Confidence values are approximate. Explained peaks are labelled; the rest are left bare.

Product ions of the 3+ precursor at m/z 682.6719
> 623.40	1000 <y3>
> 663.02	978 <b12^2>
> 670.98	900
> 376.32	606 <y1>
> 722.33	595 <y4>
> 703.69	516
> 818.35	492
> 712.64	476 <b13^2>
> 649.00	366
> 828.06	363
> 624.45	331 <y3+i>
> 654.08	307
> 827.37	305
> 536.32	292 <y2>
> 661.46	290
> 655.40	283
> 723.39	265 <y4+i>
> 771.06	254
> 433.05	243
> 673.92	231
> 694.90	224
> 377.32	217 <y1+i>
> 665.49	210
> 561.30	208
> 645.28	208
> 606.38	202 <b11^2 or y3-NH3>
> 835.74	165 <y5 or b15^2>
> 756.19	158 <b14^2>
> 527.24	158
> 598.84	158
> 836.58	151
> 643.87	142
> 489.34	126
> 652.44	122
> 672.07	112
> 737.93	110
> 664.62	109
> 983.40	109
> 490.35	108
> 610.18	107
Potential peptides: {"GFHDTFSTFGNIVSC(+57.02)K(+229.16)": "80%"}

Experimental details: The sample derives from Paratrimastix pyriformis. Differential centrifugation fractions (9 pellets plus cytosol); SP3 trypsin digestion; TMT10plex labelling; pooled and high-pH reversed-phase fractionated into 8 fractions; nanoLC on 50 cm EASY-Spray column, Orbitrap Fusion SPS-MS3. Proteolysis was carried out with trypsin. Fragment spectra were generated by CID and measured on Orbitrap Fusion. Fragment m/z values are accurate only to about 0.5.